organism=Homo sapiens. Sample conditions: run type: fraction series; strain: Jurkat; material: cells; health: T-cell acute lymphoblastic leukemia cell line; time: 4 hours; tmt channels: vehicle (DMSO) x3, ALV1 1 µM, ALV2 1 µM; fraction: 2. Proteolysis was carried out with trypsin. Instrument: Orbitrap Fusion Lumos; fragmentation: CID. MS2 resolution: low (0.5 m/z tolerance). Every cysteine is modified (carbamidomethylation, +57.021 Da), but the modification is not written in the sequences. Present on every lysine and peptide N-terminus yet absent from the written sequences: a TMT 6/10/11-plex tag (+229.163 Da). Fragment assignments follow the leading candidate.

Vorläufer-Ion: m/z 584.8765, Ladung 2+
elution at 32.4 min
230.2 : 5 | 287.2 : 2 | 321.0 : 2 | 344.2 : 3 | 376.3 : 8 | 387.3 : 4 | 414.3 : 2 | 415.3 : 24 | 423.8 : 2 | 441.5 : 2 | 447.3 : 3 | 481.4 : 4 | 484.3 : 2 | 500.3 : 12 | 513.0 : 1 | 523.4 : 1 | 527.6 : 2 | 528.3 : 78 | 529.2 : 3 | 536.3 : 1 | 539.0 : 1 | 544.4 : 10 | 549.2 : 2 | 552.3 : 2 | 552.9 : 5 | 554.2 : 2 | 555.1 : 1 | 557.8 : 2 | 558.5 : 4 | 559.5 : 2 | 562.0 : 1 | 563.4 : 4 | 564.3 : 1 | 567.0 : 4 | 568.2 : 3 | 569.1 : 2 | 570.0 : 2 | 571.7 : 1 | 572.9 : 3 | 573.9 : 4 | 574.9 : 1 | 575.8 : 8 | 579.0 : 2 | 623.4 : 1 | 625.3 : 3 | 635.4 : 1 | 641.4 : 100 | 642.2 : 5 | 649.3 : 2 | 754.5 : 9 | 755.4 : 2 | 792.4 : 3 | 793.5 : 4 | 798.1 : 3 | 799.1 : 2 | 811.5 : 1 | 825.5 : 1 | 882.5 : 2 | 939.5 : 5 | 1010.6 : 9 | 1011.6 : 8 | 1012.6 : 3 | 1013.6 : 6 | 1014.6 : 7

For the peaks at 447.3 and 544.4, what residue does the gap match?
A difference of 97.1 is observed; it matches proline (P), residue mass 97.1.

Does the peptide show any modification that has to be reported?
None.

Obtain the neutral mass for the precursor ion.
The expression (m/z − 1.00728) × 2 evaluates to 1167.738 Da.

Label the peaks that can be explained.
y4: 641.4
b4: 528.3
b3: 415.3
a4: 500.3
y3: 544.4
y5: 754.5
prec-H2O++: 575.8
y1: 376.3
y4 M+1: 642.2
a3: 387.3
b7: 793.5
b5: 625.3
b4 M+1: 529.2
y2: 447.3
b2: 344.2
y5 M+1: 755.4
y7: 882.5

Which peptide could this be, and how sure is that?
GGALPPAK [secure]

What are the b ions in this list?
b2, b3, b4, b5 and b7.